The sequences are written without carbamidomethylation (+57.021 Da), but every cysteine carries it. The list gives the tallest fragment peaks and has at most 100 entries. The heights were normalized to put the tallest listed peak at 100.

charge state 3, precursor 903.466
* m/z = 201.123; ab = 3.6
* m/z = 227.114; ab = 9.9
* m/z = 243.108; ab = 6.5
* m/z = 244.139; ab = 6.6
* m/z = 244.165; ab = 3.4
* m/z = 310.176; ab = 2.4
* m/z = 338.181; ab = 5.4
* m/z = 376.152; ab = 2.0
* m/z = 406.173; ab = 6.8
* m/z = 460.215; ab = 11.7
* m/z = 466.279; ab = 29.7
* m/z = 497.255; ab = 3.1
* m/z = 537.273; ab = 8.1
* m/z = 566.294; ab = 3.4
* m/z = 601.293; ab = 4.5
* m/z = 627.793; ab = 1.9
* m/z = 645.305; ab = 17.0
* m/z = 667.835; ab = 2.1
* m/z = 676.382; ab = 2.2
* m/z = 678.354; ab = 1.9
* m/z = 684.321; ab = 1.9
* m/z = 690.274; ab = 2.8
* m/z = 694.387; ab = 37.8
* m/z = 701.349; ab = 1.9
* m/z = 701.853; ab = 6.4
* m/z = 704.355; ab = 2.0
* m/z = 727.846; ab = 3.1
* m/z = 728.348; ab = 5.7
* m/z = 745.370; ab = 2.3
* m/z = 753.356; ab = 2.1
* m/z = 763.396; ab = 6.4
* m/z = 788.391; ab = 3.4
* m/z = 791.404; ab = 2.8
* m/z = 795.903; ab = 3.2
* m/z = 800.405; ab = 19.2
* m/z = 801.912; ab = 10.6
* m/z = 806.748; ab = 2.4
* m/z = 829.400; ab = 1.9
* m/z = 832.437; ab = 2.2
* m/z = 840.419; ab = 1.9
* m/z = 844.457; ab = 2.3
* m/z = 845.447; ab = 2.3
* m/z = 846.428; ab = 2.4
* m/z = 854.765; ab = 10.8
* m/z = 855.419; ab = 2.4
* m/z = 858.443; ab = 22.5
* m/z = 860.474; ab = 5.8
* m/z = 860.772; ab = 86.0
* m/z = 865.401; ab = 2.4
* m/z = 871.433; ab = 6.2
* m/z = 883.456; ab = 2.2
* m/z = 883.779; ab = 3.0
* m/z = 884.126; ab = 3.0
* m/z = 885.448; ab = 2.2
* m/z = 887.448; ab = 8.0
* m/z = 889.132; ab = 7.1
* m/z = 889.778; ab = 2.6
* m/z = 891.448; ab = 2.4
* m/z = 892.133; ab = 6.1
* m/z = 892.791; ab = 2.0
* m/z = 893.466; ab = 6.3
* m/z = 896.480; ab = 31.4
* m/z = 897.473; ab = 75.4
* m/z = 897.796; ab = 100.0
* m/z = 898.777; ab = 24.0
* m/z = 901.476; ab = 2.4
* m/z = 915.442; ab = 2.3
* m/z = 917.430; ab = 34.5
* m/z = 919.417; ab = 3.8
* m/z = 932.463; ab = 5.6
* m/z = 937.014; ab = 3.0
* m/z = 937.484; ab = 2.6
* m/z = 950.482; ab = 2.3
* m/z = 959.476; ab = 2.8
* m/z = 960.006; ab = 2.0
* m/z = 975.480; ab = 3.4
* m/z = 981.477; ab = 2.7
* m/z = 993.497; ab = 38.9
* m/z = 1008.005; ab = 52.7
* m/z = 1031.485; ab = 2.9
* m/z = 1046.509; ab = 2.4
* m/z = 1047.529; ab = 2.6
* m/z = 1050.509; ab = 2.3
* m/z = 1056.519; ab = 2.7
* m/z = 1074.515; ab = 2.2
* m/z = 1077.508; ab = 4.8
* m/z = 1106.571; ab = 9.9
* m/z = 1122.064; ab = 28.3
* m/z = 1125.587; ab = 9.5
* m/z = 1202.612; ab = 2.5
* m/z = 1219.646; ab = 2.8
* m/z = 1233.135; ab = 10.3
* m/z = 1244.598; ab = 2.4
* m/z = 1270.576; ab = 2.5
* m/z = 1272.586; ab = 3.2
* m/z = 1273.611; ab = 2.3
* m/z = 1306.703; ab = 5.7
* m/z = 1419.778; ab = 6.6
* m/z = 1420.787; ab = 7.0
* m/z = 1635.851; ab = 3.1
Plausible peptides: {"SRSEQLTDRSEISLLPSDIDRYK": "99%"}
Formula: C114H190N34O42
Calculated mass: 2707.3777 Da
Share of listed intensity explained: 63%
Protein's organism: Homo sapiens
Order not fixed by the main ion series: S1-R2, S3-E4, Q5-L6, T7-D8, S10-E11, P16-S17, I19-D20, Y22-K23
Labelled peaks: int. IS 201.123, b2-NH3 227.114, b2 244.139, y2 310.176, b4 460.215, y3 466.279, y8(2+) 497.255, b9(2+) 537.273, b11(2+) 645.305, y5-H2O 676.382, b6-NH3 684.321, y5 694.387, b6 701.349, b12(2+) 701.853, b13(2+) 745.370, y6-H2O 791.404, b14(2+) 801.912, b15(2+) 858.443, y15(2+) 896.480, precursor-H2O(3+) 897.473, precursor-NH3(3+) 897.796, b8 917.430, b17(2+) 950.482, y8-H2O 975.480, y8 993.497, b18(2+) 1008.005, b9-NH3 1056.519, y9 1106.571, b20(2+) 1122.064, y10 1219.646, y21(2+) 1233.135, b11-NH3 1272.586, y11 1306.703, y12 1419.778, y12 iso1 1420.787, y14 1635.851

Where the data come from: The sample material stems from Homo sapiens. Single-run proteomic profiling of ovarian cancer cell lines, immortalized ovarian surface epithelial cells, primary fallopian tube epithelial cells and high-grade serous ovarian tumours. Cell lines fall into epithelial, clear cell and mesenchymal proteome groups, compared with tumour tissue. Sample details: material: high-grade serous ovarian tumour tissue; clinical group: high-grade serous ovarian cancer. The protease used was trypsin. Ion dissociation was performed by HCD.